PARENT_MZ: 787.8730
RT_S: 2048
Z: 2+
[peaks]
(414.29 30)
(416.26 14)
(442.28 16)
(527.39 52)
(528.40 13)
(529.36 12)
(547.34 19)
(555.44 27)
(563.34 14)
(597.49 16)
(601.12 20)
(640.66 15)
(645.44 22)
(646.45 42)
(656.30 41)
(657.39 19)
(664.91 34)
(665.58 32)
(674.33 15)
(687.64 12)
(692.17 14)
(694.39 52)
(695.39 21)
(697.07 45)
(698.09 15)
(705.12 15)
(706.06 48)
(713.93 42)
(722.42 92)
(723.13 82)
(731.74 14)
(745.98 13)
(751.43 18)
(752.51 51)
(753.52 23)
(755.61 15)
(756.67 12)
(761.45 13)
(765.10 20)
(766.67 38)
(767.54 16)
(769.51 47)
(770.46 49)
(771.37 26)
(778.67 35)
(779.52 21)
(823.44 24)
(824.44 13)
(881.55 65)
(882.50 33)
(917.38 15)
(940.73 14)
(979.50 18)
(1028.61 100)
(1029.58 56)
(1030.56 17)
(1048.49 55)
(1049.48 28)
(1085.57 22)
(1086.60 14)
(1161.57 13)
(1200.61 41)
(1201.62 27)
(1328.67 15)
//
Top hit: IYHLPQEFGDQDL
P(correct): 50%
Lower-ranked matches: IYHLPQEFGDQDI (50%)
Annotated peaks under the best match: 414.29 b3, 527.39 b4, 528.40 b4 M+1, 547.34 y5, 664.91 b11²⁺, 694.39 y6, 695.39 y6 M+1, 722.42 b12²⁺ or y12-H2O²⁺, 752.51 b6, 753.52 b6 M+1, 778.67 p-H2O²⁺, 823.44 y7, 824.44 y7 M+1, 881.55 b7, 882.50 b7 M+1, 1028.61 b8, 1029.58 b8 M+1, 1048.49 y9, 1049.48 y9 M+1, 1085.57 b9, 1086.60 b9 M+1, 1161.57 y10, 1200.61 b10, 1201.62 b10 M+1, 1328.67 b11

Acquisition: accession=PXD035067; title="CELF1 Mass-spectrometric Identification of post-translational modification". The origin of the sample is Homo sapiens. The study asks how phosphorylation controls the stability of the RNA-binding protein CELF1 during epithelial-to-mesenchymal transition of breast epithelial cells. GFP-tagged CELF1 was expressed in MCF-10A cells treated with TGF-beta and the proteasome inhibitor MG-132, pulled down with GFP-trap, gel-purified and digested separately with trypsin or chymotrypsin to map post-translational modification sites. The sample: strain: MCF-10A; material: cells, GFP-CELF1 immunoprecipitate gel band; genotype: overexpression of GFP-tagged wild-type CELF1; extract: chymotrypsin digest. Digestion of the proteins employed chymotrypsin. Acquired on Orbitrap Fusion Lumos with CID. MS2 resolution: low (0.5 m/z tolerance).